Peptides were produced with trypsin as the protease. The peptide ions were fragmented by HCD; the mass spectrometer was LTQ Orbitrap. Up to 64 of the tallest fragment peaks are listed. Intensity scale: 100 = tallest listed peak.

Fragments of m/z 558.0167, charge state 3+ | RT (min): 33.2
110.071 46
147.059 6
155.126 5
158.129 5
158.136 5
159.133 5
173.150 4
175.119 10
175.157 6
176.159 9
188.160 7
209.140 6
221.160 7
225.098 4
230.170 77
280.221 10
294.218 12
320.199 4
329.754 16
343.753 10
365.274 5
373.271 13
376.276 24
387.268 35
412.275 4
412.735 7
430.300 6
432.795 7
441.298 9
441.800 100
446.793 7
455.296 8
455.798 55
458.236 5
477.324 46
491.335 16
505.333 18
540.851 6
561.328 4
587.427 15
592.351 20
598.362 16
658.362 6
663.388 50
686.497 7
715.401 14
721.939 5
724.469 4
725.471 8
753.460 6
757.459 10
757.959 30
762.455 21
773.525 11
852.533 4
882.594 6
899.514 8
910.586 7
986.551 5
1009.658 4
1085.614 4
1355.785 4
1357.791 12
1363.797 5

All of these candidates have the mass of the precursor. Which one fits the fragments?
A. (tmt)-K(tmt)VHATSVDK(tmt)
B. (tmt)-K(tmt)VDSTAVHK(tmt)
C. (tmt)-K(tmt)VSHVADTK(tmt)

Choose C, (tmt)-K(tmt)VSHVADTK(tmt). b and y ions matched to peaks: 8 for A, 7 for B and 20 for C.

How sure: high
Marked peaks:
ion	m/z
imm H	110.071
int. SH	225.098
whole tag	230.170
b(1)(2+)	294.218
b(2)(2+)	343.753
y(1)	376.276
b(3)(2+)	387.268
b(4)-18(2+)	446.793
b(4)(2+)	455.798
y(2)	477.324
b(5)(2+)	505.333
b(6)(2+)	540.851
b(1)	587.427
y(3)	592.351
b(7)(2+)	598.362
y(4)	663.388
b(2)	686.497
y(5)	762.455
b(3)	773.525
a(4)	882.594
y(6)	899.514
b(4)	910.586
y(7)	986.551
b(5)	1009.658
y(8)	1085.614